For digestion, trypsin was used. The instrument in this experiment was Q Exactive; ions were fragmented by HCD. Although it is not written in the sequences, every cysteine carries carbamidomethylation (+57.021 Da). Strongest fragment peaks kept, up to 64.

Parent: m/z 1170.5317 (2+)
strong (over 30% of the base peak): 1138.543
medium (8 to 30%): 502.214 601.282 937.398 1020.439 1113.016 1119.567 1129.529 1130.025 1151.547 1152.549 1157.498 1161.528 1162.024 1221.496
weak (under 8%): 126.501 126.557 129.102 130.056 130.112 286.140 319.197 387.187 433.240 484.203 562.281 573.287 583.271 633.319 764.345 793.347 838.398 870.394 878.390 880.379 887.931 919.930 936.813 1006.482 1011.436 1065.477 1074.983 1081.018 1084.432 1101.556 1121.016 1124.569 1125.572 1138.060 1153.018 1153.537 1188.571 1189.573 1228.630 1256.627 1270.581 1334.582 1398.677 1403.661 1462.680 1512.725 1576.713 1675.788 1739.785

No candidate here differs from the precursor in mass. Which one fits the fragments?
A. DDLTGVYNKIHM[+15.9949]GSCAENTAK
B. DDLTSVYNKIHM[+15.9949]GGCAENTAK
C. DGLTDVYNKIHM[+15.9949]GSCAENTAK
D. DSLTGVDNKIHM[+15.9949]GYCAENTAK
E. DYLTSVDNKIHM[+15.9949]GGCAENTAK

Pick C, DGLTDVYNKIHM[+15.9949]GSCAENTAK. Totals of matched b and y ions: 25 for A, 7 for B, 27 for C, 8 for D and 7 for E.

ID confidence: 99%
Fragment annotation: 129.10 = y1-H2O+; 286.14 = b3+; 319.20 = y3+; 387.19 = b4+; 433.24 = y4+; 484.20 = b5-H2O+; 502.21 = b5+; 562.28 = y5+; 573.29 = a6+; 583.27 = b6-H2O+; 601.28 = b6+; 633.32 = y6+; 764.35 = b7+; 793.35 = y7+; 838.40 = y15-CH4SO++; 870.39 = y15++; 878.39 = b8+; 880.38 = y8+; 887.93 = y16-CH4SO++; 919.93 = y16++; 937.40 = y9+; 1006.48 = b9+; 1011.44 = b18++; 1020.44 = y10-CH4SO+; 1081.02 = y20-CH4SO++; 1084.43 = y10+; 1101.56 = b10-H2O+; 1113.02 = y20++; 1119.57 = b10+; 1157.50 = y11-CH4SO+; 1161.53 = precursor-H2O++; 1162.02 = precursor-NH3++; 1221.50 = y11+; 1228.63 = a11+; 1256.63 = b11+; 1270.58 = y12-CH4SO+; 1334.58 = y12+; 1398.68 = y13-CH4SO+; 1403.66 = b12+; 1462.68 = y13+; 1512.73 = y14-CH4SO+; 1576.71 = y14+; 1675.79 = y15-CH4SO+; 1739.79 = y15+